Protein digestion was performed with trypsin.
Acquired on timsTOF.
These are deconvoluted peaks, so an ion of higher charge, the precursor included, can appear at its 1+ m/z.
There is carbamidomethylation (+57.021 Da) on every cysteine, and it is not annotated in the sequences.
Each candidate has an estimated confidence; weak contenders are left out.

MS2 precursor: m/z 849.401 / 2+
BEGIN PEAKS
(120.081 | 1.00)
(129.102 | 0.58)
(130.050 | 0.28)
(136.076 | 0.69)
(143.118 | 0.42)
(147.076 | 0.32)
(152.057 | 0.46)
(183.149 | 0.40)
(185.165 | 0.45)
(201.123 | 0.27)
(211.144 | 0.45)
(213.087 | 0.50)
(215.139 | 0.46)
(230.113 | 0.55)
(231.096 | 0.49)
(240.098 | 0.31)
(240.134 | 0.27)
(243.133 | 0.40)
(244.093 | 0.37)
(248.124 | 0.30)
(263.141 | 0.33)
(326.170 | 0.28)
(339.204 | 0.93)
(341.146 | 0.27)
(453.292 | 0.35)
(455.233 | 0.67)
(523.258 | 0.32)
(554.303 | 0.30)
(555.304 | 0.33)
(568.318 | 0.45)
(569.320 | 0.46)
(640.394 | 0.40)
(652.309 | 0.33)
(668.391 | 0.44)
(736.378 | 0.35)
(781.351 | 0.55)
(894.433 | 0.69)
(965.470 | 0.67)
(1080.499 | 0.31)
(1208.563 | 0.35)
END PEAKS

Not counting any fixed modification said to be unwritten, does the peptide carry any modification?
Modifications to report: none.

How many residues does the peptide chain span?
Number of residues: 15.

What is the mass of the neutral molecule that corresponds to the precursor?
(m/z − 1.00728) × 2 = 1696.787 Da.

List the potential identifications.
HSQAVEELADQLEQT (secure)

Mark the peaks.
230.113: y2-H2O
231.096: y2-NH3
248.124: y2
523.258: b5
652.309: b6
781.351: b7
894.433: b8
965.470: b9
1080.499: b10
1208.563: b11